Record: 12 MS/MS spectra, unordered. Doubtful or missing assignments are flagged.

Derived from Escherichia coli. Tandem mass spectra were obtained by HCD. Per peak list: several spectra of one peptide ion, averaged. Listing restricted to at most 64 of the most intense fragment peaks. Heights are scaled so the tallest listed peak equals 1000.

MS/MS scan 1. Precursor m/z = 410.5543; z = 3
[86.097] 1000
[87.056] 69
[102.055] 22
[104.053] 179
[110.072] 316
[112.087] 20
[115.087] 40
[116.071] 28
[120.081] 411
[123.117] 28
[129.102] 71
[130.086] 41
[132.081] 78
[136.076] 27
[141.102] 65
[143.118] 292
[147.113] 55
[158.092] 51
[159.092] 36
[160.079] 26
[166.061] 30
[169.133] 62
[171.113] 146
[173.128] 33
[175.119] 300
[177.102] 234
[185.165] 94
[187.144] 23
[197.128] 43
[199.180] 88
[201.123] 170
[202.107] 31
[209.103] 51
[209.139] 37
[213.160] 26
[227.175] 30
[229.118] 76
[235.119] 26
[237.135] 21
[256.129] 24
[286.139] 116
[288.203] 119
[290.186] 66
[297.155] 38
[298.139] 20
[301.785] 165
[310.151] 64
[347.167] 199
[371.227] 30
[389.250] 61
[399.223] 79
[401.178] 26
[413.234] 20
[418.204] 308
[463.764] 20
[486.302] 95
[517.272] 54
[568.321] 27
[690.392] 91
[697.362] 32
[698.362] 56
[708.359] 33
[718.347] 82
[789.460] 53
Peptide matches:
* AVDLISNVAGDR, probability 99%
Calculated monoisotopic mass: 1228.6412 Da
Bond coverage: 8 of 11
Fragment assignments: [(86.097, "immonium L/I"), (418.204, "y4"), (175.119, "y1"), (143.118, "a2"), (347.167, "y3"), (201.123, "internal-IS"), (171.113, "b2"), (286.139, "b3"), (199.180, "internal-LI-CO"), (718.347, "y7"), (399.223, "b4"), (229.118, "internal-DL"), (87.056, "immonium N"), (517.272, "y5"), (158.092, "y1-NH3"), (173.128, "internal-IS-CO"), (227.175, "internal-LI"), (371.227, "a4"), (401.178, "y4-NH3"), (112.087, "immonium R-NH3")]

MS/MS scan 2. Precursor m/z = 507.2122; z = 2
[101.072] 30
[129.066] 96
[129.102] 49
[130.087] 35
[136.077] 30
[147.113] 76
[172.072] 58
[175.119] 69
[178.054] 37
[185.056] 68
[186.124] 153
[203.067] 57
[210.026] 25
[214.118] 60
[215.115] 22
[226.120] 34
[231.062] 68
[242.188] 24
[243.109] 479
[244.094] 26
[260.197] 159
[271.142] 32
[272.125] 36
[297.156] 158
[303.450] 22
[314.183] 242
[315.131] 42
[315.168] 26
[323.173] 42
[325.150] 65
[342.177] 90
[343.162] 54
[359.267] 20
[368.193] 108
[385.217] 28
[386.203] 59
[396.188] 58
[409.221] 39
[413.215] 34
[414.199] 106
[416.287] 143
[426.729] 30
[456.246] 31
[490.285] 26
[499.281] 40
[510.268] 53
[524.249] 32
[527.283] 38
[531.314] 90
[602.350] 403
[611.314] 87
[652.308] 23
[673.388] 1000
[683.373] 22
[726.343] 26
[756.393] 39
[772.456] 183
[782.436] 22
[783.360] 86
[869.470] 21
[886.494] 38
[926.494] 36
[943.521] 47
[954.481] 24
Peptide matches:
* DDGDTTYAR, probability 90%
Calculated monoisotopic mass: 1012.4098 Da
Bond coverage: 6 of 8
Fragment assignments: [(297.156, "y5-H2O++"), (611.314, "y5"), (783.360, "y7"), (175.119, "y1"), (231.062, "b2"), (203.067, "a2"), (510.268, "y4"), (409.221, "y3"), (136.077, "immonium Y"), (726.343, "y6")]

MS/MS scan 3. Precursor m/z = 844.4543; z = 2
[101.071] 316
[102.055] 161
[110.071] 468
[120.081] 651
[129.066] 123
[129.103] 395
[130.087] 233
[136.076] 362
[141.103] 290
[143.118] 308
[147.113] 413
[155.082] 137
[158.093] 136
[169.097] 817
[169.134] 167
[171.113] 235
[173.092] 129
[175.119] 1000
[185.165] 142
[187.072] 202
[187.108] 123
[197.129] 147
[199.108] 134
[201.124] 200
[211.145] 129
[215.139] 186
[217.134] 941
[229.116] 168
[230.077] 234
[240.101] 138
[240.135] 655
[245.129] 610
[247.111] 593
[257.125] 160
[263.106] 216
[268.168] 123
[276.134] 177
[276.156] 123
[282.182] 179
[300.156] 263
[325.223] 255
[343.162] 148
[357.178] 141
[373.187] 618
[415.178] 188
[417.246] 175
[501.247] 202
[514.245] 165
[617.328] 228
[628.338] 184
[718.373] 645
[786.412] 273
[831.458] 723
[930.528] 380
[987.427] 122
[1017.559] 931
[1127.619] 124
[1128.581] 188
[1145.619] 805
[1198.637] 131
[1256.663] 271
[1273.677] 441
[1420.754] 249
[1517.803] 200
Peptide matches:
* AVPFQQSVITAEIER, probability 99%
Calculated monoisotopic mass: 1686.8941 Da
Bond coverage: 11 of 14
Fragment assignments: [(175.119, "y1"), (217.134, "internal-PF-CO"), (1017.559, "y9"), (169.097, "internal-SV-H2O"), (1145.619, "y10"), (831.458, "y7"), (120.081, "immonium F"), (718.373, "y6"), (373.187, "internal-PFQ"), (245.129, "internal-PF"), (1273.677, "y11"), (930.528, "y8"), (101.071, "immonium Q"), (143.118, "a2"), (1256.663, "y11-NH3"), (1420.754, "y12"), (171.113, "b2"), (617.328, "y5"), (501.247, "internal-PFQQ"), (1517.803, "y13"), (215.139, "internal-IT"), (628.338, "y11-H2O++"), (276.134, "internal-FQ"), (417.246, "y3"), (169.134, "internal-VP-CO"), (102.055, "immonium E"), (257.125, "internal-QQ"), (197.129, "internal-VP"), (155.082, "internal-TA-H2O"), (158.093, "y1-NH3"), (173.092, "internal-TA"), (187.108, "internal-SV"), (268.168, "b3")]

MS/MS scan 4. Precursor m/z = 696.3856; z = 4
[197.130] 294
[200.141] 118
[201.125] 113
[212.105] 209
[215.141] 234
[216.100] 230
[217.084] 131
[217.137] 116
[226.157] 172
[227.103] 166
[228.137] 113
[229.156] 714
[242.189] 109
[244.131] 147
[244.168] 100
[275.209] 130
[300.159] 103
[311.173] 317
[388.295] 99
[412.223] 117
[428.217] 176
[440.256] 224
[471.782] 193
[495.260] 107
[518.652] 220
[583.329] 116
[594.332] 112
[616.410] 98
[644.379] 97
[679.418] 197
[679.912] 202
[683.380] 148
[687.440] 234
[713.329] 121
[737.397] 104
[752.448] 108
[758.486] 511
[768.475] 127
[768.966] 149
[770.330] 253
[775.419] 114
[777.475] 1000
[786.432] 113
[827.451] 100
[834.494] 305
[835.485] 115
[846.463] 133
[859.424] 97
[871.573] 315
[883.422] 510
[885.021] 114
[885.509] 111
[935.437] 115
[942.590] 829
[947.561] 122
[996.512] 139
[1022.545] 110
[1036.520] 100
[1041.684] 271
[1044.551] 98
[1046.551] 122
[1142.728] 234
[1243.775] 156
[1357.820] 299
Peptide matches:
* C[Carbamidomethyl]PKAC[Carbamidomethyl]IGIITN[Deamidated]PVNTTVAIAAEVLKK, probability 99%
Calculated monoisotopic mass: 2781.5133 Da
Bond coverage: 12 of 25
Fragment assignments: [(777.475, "y15++"), (758.486, "y7"), (883.422, "b8-NH3"), (311.173, "internal-PVN"), (871.573, "y8"), (1357.820, "y13"), (197.130, "internal-PV"), (1041.684, "y10"), (770.330, "b7-NH3"), (687.440, "y6"), (215.141, "internal-IT"), (1142.728, "y11"), (216.100, "internal-NT"), (518.652, "y15+++"), (679.912, "y13++ isotope"), (679.418, "y13++"), (226.157, "internal-PK"), (1243.775, "y12"), (768.966, "y15-NH3++"), (996.512, "b9-NH3"), (217.084, "internal-TN[Deamidated]"), (275.209, "y2"), (768.475, "y15-H2O++"), (713.329, "b6-NH3"), (200.141, "internal-KA"), (412.223, "internal-PVNT"), (201.125, "internal-TV"), (885.509, "y17++"), (242.189, "internal-LK"), (300.159, "internal-AEV"), (388.295, "y3"), (616.410, "y5")]

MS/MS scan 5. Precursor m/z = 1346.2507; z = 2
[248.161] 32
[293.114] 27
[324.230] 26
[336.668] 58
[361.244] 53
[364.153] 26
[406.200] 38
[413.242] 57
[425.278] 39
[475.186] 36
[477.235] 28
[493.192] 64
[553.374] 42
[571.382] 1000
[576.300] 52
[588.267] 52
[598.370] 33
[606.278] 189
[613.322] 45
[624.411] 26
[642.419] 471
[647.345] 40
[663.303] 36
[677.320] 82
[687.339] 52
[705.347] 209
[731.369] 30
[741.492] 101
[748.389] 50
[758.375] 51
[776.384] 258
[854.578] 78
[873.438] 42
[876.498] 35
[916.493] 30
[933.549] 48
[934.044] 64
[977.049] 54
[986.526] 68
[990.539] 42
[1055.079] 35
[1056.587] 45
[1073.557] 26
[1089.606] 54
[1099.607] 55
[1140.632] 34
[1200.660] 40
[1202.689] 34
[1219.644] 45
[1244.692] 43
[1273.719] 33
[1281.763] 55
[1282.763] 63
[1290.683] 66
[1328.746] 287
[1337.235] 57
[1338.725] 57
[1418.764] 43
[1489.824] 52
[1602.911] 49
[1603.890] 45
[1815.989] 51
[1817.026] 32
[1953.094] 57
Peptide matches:
* AVLEVAGVHNVLAKAYGSTNPINVVR, probability 90%
Calculated monoisotopic mass: 2690.4868 Da
Bond coverage: 11 of 25
Fragment assignments: [(1290.683, "y12"), (413.242, "b4"), (1337.235, "precursor-H2O++"), (1953.094, "y18"), (1089.606, "b11"), (977.049, "y18++"), (1489.824, "y14"), (1815.989, "y17"), (1602.911, "y15"), (1219.644, "y11"), (1056.587, "y10"), (1603.890, "y15 isotope"), (1418.764, "y13"), (990.539, "b10"), (1200.660, "b24-H2O++"), (1055.079, "y20++"), (876.498, "b9"), (1202.689, "b12"), (1273.719, "b13")]

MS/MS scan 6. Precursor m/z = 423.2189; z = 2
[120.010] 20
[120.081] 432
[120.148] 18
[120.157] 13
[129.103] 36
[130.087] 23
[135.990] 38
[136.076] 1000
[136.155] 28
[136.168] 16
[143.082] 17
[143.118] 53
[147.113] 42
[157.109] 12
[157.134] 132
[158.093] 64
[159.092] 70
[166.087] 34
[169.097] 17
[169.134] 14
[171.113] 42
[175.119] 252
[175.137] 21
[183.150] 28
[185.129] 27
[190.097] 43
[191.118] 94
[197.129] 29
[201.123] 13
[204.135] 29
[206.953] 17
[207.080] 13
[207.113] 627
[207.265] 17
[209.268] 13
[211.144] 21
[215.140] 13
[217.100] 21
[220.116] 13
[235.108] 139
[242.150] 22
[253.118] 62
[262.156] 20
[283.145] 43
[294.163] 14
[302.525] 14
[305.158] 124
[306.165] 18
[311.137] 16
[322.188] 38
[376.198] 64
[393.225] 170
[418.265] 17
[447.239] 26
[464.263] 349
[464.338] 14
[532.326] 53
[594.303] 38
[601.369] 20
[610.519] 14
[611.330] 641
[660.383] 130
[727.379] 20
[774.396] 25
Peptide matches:
* AYFAAFR, probability 99%
Calculated monoisotopic mass: 844.4232 Da
Bond coverage: 6 of 6
Fragment assignments: [(136.076, "immonium Y"), (611.330, "y5"), (207.113, "a2"), (120.081, "immonium F"), (464.263, "y4"), (175.119, "y1"), (393.225, "y3"), (235.108, "b2"), (305.158, "y2-NH3"), (158.093, "y1-NH3"), (376.198, "y3-NH3"), (283.145, "internal-YF-CO"), (322.188, "y2"), (594.303, "y5-NH3"), (447.239, "y4-NH3"), (774.396, "y6"), (217.100, "b2-H2O"), (306.165, "y5++"), (143.082, "internal-AA"), (311.137, "internal-YF"), (157.109, "y1-H2O")]

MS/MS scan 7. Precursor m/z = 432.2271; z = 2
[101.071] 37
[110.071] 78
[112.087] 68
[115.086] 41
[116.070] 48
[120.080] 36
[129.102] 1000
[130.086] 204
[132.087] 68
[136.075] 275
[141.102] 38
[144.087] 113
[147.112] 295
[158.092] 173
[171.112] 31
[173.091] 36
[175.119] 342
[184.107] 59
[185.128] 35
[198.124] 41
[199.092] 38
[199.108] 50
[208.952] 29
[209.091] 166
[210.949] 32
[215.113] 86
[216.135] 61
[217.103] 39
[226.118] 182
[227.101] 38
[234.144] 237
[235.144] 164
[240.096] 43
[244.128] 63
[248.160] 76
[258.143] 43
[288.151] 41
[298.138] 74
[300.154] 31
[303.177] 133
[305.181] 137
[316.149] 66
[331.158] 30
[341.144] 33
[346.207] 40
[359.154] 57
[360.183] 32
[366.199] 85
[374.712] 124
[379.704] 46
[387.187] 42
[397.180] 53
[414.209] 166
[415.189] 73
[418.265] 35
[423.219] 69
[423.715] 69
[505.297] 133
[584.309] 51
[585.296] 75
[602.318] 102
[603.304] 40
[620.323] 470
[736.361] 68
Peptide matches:
* DKDSLASK, probability 99%
Calculated monoisotopic mass: 862.4396 Da
Bond coverage: 7 of 7
Fragment assignments: [(129.102, "y1-H2O"), (620.323, "y6"), (147.112, "y1"), (234.144, "y2"), (130.086, "y1-NH3"), (226.118, "b2-H2O"), (305.181, "y3"), (505.297, "y5"), (374.712, "y7++"), (602.318, "y6-H2O"), (366.199, "y7-NH3++"), (298.138, "internal-DSL-H2O"), (423.715, "precursor-NH3++"), (423.219, "precursor-H2O++"), (316.149, "internal-DSL"), (244.128, "b2"), (216.135, "a2"), (359.154, "b3"), (387.187, "internal-DSLA"), (288.151, "y3-NH3"), (227.101, "b2-NH3"), (418.265, "y4"), (341.144, "b3-H2O"), (331.158, "a3")]

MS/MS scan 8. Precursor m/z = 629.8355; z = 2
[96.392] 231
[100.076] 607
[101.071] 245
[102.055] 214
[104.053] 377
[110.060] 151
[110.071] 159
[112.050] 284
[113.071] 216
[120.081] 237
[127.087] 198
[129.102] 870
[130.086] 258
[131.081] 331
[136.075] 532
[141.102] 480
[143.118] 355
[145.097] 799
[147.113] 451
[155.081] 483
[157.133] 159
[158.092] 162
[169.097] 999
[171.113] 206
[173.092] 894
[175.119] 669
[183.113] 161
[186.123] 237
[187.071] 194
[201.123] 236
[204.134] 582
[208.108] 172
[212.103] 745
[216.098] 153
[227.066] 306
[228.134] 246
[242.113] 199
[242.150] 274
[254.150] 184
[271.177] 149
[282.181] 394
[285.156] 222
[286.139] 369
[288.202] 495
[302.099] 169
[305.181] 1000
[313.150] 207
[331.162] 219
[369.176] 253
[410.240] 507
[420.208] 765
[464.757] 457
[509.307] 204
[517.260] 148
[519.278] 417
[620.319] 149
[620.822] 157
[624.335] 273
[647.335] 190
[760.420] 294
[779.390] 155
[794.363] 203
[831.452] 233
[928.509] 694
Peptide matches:
* ATGTPAIQVN[Deamidated]TGK, probability 99%
Calculated monoisotopic mass: 1257.6565 Da
Bond coverage: 10 of 12
Fragment assignments: [(305.181, "y3"), (173.092, "b2"), (129.102, "y1-H2O"), (145.097, "a2"), (420.208, "y4"), (212.103, "b3-H2O"), (928.509, "y9"), (204.134, "y2"), (410.240, "internal-PAIQ"), (155.081, "b2-H2O"), (464.757, "y9++"), (147.113, "y1"), (519.278, "y5"), (282.181, "internal-PAI"), (760.420, "y7"), (624.335, "internal-PAIQVN[Deamidated]"), (130.086, "y1-NH3"), (101.071, "immonium Q"), (186.123, "y2-H2O"), (831.452, "y8"), (331.162, "b4"), (313.150, "b4-H2O"), (509.307, "internal-PAIQV"), (647.335, "y6")]

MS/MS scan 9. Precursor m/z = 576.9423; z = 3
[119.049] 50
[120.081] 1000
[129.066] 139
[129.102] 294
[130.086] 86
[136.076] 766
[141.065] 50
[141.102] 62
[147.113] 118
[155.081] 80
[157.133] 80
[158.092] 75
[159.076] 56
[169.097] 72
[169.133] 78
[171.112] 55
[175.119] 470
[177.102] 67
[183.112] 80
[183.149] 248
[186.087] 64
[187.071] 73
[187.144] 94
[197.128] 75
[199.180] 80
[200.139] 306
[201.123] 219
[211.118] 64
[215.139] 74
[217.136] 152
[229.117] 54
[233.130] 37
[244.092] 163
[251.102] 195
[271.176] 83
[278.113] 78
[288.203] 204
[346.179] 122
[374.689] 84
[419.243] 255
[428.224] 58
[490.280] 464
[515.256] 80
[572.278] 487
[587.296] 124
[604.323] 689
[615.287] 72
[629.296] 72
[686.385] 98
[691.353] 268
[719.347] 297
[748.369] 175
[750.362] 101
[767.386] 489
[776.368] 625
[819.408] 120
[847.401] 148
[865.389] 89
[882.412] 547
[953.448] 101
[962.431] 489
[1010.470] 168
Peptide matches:
* AREASGFGADYNAMIR, probability 99%
Calculated monoisotopic mass: 1727.8050 Da
Bond coverage: 12 of 15
Fragment assignments: [(120.081, "immonium F"), (136.076, "immonium Y"), (604.323, "y5"), (776.368, "b8"), (882.412, "y7"), (962.431, "b10"), (767.386, "y6"), (572.278, "b6"), (175.119, "y1"), (490.280, "y4"), (719.347, "b7"), (691.353, "a7"), (419.243, "y3"), (288.203, "y2"), (748.369, "a8"), (1010.470, "y9"), (244.092, "internal-GAD"), (847.401, "b9"), (129.066, "internal-GA"), (587.296, "y5-NH3"), (819.408, "a9"), (750.362, "y6-NH3"), (953.448, "y8"), (865.389, "y7-NH3"), (271.176, "y2-NH3"), (515.256, "b5"), (278.113, "internal-YN"), (158.092, "y1-NH3"), (187.071, "internal-AD"), (211.118, "b2-NH3"), (186.087, "internal-NA"), (428.224, "b4"), (159.076, "internal-AS"), (141.065, "internal-AS-H2O")]

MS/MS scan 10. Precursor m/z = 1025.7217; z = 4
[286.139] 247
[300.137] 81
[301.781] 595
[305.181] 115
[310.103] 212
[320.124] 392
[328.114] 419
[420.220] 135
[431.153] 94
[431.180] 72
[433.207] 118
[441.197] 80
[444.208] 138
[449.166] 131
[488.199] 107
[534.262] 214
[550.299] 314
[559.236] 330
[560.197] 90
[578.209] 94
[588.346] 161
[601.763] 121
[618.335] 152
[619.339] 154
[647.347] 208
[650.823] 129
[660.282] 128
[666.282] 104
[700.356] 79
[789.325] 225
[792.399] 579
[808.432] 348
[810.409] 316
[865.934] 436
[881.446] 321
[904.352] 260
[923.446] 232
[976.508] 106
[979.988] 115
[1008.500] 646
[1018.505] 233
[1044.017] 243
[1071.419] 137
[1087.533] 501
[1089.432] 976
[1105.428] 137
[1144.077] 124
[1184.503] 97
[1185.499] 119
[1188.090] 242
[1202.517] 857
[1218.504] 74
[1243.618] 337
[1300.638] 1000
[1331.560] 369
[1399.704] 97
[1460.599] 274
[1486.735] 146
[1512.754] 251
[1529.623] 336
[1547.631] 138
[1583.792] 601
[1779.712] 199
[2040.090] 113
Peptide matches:
* APMM[Oxidation]QTEDGQIEESYSISAGLDFPSVGPQHAYLNSTGR, probability 80%
* APM[Oxidation]MQTEDGQIEESYSISAGLDFPSVGPQHAYLNSTGR, probability 15%
Same sequence; the site is what is uncertain.
Fragment assignments under the best match: [(1300.638, "y12"), (1008.500, "y19++"), (1583.792, "y15"), (792.399, "y15++"), (1087.533, "y21++"), (865.934, "y16++"), (1243.618, "y11"), (881.446, "y8"), (810.409, "y7"), (286.139, "internal-GLD"), (1044.017, "y20++"), (1018.505, "y9"), (923.446, "y17++"), (534.262, "y5"), (647.347, "y6"), (1486.735, "y14"), (1105.428, "b10"), (420.220, "y4"), (650.823, "y12++"), (1144.077, "y22++"), (433.207, "internal-GLDF"), (979.988, "y18++"), (1399.704, "y13"), (300.137, "b3"), (700.356, "y13++"), (1218.504, "b11")]

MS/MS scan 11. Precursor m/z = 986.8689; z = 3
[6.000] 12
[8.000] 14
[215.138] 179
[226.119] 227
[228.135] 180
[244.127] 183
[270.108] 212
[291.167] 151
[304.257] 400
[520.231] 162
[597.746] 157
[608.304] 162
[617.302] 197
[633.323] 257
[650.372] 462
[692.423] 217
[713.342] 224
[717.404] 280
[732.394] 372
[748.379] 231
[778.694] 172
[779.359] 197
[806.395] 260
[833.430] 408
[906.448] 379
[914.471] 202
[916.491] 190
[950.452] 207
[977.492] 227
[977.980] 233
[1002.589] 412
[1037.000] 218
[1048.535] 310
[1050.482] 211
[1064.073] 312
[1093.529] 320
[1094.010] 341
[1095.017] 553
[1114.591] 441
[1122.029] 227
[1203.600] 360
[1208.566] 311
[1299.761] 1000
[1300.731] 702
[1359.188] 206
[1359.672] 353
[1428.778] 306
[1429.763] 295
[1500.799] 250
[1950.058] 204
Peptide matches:
* DKFEIVTPSESILAEPTVSVVDKVVEK, probability 80%
* DKFEIVTPSESILAEPTVSVVN[Deamidated]KVVEK, probability 5%
Fragment assignments under the best match: [(1299.761, "y12"), (650.372, "y12++"), (1002.589, "y9"), (833.430, "b7"), (732.394, "b6"), (1428.778, "y13"), (1429.763, "y13 isotope"), (717.404, "y6"), (633.323, "b5"), (226.119, "b2-H2O"), (617.302, "b11++"), (244.127, "b2"), (520.231, "b4"), (608.304, "b11-H2O++")]

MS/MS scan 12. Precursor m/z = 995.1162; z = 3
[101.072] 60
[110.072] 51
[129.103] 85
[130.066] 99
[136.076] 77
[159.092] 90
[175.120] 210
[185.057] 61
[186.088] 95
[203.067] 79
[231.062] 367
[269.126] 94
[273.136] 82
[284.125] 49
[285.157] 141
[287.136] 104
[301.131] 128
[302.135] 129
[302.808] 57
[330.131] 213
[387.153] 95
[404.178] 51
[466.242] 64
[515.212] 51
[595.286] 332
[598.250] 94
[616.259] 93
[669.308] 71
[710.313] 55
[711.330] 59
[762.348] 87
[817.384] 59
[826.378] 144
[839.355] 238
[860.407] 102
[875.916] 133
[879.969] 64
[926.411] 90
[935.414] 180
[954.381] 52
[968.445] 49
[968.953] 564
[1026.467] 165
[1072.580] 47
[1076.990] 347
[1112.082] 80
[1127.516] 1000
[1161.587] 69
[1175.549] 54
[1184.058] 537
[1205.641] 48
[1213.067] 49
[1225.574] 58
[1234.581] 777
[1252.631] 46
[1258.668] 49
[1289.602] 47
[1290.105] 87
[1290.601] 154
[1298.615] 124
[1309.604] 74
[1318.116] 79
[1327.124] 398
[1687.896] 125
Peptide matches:
* DDVGQ[Deamidated]TLTTDWVQWNRLDEDEQYR, probability 99%
Calculated monoisotopic mass: 2982.3268 Da
Bond coverage: 19 of 23
Fragment assignments: [(1127.516, "y17++"), (1234.581, "y19++"), (968.953, "y14++"), (1184.058, "y18++"), (231.062, "b2"), (1076.990, "y16++"), (595.286, "y4"), (839.355, "y6"), (330.131, "b3"), (175.120, "y1"), (1026.467, "y15++"), (1290.601, "y20-NH3++"), (826.378, "y12++"), (875.916, "y13++"), (302.135, "a3"), (301.131, "internal-WN"), (387.153, "b4"), (159.092, "immonium W"), (762.348, "y11++"), (1290.105, "y20-H2O++"), (273.136, "internal-WN-CO"), (203.067, "a2"), (136.076, "immonium Y"), (669.308, "y10++"), (466.242, "y3"), (101.072, "immonium Q"), (1225.574, "y19-H2O++"), (710.313, "y5"), (1175.549, "y18-NH3++"), (954.381, "y7")]